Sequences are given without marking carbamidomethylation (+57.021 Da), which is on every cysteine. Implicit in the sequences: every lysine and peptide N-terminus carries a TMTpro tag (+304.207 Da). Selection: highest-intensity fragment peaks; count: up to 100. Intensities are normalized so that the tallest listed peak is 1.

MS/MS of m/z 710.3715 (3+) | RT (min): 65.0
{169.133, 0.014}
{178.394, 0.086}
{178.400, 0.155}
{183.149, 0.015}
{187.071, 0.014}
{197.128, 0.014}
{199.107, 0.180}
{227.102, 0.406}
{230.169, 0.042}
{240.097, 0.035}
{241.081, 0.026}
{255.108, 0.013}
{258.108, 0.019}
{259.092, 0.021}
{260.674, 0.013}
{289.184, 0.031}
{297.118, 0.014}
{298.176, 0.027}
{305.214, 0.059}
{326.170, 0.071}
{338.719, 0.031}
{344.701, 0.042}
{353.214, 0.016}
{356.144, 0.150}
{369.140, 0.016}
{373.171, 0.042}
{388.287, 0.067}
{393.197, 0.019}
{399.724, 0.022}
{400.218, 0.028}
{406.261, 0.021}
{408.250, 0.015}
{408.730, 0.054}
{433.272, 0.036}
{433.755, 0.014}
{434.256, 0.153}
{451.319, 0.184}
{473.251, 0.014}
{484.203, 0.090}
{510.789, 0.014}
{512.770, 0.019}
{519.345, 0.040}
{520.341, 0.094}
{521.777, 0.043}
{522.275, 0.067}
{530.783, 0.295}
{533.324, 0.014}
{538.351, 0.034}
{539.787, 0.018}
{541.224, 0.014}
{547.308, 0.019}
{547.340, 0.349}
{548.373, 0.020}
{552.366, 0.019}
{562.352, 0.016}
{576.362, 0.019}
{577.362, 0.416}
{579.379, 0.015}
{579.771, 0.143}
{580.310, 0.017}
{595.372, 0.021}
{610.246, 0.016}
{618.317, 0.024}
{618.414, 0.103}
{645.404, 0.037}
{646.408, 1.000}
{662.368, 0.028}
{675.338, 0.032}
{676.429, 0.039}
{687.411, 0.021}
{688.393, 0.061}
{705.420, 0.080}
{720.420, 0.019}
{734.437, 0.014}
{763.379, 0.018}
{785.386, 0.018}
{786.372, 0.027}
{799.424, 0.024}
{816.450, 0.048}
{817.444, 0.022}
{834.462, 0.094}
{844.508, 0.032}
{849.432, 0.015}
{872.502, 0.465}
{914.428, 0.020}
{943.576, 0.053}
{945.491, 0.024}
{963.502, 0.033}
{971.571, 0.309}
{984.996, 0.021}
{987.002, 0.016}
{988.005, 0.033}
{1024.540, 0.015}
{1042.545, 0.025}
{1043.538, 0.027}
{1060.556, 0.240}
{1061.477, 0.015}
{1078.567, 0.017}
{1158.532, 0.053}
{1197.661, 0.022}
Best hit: ELVPEVPEEQGS(ph)K
ID confidence: 0.99
Lower-ranked matches: none
Elemental formula: C78[13C]14H152N17[15N]4O33P | Mass error: -1.1 ppm | Matched intensity: 77% | Cleavages seen: 10 of 12 | Protein: Microtubule-associated protein 1A (MAP1A, P78559) | Species: Homo sapiens | Observed mass: 2128.093 Da | Residues whose order the peaks leave open: P4-E5, E9-Q10
Labelled peaks: 646.408 -> b3, 872.502 -> b5, 577.362 -> y3-98, 227.102 -> PE internal, 547.340 -> b2, 971.571 -> b6, 530.783 -> y7-98^2+, 1060.556 -> y7-98, 451.319 -> y1, 199.107 -> PE-28 internal, 434.256 -> b1, 356.144 -> PEE internal, 579.771 -> y7^2+, 618.414 -> a3, 520.341 -> y2-98, 834.462 -> y5-98, 484.203 -> PEEQ internal, 705.420 -> y4-98, 326.170 -> VPE internal, 305.214 -> intact tag, 1158.532 -> y7, 943.576 -> a6, 519.345 -> a2, 240.097 -> EQ-18 internal, 963.502 -> y6-98, 675.338 -> y3, 844.508 -> a5, 289.184 -> y3-98^2+, 786.372 -> y4-17, 241.081 -> EE-18 internal, 618.317 -> y2, 1197.661 -> b8, 406.261 -> a1, 259.092 -> EE internal, 914.428 -> y5-18, 258.108 -> EQ internal, 393.197 -> y4-18^2+, 785.386 -> y4-18, 580.310 -> y8-98^2+, 353.214 -> y4-98^2+, 1061.477 -> y6, 197.128 -> VP internal, 541.224 -> PEEQG internal, 169.133 -> VP-28 internal, 260.674 -> y2-98^2+

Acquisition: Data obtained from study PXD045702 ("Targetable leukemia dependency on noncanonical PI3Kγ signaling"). Material from Homo sapiens was analysed. Peptides were produced with trypsin as the protease. Instrument: Orbitrap Fusion Lumos, HCD.